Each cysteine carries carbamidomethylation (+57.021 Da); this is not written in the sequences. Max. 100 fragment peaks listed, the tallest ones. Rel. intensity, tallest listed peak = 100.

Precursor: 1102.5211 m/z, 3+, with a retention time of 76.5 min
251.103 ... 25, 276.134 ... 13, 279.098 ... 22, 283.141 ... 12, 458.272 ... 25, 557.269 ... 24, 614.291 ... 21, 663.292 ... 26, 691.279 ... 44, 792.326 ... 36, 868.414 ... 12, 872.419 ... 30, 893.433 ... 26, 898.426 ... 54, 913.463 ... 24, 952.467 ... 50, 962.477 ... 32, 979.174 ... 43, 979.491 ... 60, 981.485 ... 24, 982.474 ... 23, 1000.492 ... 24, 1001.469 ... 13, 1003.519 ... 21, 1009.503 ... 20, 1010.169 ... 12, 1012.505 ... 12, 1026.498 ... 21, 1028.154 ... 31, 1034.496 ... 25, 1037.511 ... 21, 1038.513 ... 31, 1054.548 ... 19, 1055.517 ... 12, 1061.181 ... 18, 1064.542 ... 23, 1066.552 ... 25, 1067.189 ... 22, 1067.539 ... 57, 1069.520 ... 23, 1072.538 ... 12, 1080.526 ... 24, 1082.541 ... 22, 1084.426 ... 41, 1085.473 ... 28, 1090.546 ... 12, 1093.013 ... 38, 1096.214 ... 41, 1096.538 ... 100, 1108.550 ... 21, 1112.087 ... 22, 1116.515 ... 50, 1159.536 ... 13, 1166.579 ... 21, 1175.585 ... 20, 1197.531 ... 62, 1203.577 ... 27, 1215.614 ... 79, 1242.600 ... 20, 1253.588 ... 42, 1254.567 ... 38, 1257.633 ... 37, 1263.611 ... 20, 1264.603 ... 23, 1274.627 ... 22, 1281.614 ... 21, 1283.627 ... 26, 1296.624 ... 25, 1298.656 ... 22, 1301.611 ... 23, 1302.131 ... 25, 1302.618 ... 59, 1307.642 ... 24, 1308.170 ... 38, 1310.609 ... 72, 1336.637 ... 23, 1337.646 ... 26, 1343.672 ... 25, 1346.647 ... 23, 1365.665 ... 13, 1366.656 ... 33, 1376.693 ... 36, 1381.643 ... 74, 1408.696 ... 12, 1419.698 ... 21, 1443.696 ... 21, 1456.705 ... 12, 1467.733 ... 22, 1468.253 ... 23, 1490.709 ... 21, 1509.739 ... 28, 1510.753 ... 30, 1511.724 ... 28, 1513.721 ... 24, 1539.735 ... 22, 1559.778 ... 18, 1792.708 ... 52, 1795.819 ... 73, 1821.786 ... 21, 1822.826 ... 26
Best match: DYFGAHTYELLAKPGQFIHTNWTGHGGTVS isolated at M+1
ID confidence: likely, 65%
Runners-up: DYFGAHTYELLAKPGQ[+0.9840]FIHTNWTGHGGTVS (unlikely, 25%)
The 1 Da shift has two readings: isotope or deamidation.
From protein: 6-phosphogluconate dehydrogenase, decarboxylating (PGD, P52209) | Protein's organism: Homo sapiens
Explained peaks under the best match:
- a2, 251.103
- internal FGA, 276.134
- b2, 279.098
- internal PGQ, 283.141
- y6, 557.269
- y7, 614.291
- a6, 663.292
- b6, 691.279
- b7, 792.326
- y17^2+, 898.426
- y18^2+, 962.477
- y28^3+, 1009.503
- b18^2+, 1026.498
- y20^2+, 1054.548
- b9, 1084.426
- precursor-18^3+, 1096.214
- precursor-17^3+, 1096.538
- y11, 1116.515
- y22-18^2+, 1166.579
- y22^2+, 1175.585
- b10, 1197.531
- y12, 1253.588
- y24-18^2+, 1298.656
- y24^2+, 1307.642
- b11, 1310.609
- b23-17^2+, 1337.646
- b24-18^2+, 1365.665
- y13, 1366.656
- b12, 1381.643
- b13, 1509.739
- b13 13C, 1510.753
- y14, 1513.721
- y17, 1795.819

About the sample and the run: The sample comes from Homo sapiens. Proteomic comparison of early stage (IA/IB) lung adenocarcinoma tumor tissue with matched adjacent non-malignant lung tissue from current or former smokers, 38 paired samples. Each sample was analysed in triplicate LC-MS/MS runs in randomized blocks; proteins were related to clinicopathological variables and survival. Which fragmentation method? HCD.